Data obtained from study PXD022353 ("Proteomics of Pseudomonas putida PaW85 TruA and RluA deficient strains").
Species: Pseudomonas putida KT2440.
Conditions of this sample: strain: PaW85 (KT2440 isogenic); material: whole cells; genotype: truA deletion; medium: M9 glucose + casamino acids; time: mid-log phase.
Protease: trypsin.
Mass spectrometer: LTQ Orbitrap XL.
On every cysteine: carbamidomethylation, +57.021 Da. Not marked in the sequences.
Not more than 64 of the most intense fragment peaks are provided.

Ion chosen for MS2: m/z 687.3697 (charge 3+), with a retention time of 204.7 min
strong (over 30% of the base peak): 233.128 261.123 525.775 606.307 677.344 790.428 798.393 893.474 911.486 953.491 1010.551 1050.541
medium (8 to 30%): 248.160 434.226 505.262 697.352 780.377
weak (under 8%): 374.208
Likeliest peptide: AMLMHLTLVPYIATAGETK (99%)
Calculated mass: 2059.0846 Da
Mass error: +1.3 ppm
Share of listed intensity explained: 99%
Protein match: CTP synthase (pyrG, Q88MG1)
Residues: 168-186
Organism: Pseudomonas putida
Residues whose order the peaks leave open: A1-L6, G16-E17, T18-K19
Peak annotations: 233.128: internal PY-CO; 248.160: y2; 261.123: internal PY; 374.208: internal PYI; 434.226: y4; 505.262: y5; 525.775: y10 2+; 606.307: y6; 677.344: y7; 697.352: b6; 790.428: y8; 798.393: b7; 893.474: b8-H2O; 911.486: b8; 953.491: y9; 1010.551: b9; 1050.541: y10